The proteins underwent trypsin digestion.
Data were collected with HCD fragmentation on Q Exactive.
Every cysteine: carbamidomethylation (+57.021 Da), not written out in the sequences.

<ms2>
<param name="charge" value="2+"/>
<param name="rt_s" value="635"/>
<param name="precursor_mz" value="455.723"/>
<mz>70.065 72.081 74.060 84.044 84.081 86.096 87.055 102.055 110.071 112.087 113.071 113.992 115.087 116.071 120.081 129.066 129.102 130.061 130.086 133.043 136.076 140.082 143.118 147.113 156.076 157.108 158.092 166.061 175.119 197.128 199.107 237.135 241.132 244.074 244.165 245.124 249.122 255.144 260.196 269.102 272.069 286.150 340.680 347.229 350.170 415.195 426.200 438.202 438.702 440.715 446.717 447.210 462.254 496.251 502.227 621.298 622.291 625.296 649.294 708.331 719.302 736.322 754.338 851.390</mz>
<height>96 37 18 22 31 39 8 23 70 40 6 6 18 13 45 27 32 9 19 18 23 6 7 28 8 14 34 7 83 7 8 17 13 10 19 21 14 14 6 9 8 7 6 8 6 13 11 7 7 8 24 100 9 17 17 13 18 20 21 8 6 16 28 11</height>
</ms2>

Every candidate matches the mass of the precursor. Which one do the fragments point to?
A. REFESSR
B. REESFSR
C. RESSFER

B

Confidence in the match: confident
Marked peaks: immonium E-H2O = 84.044, immonium E = 102.055, immonium R-NH3 = 112.087, immonium F = 120.081, y1-H2O = 157.108, y1-NH3 = 158.092, y1 = 175.119, y2-NH3 = 245.124, b2 = 286.150, b3 = 415.195, precursor-H2O++ = 446.717, precursor-NH3++ = 447.210, y4 = 496.251, b4 = 502.227, a5 = 621.298, y5 = 625.296, b5 = 649.294, a6 = 708.331, b6-NH3 = 719.302, b6 = 736.322, y6 = 754.338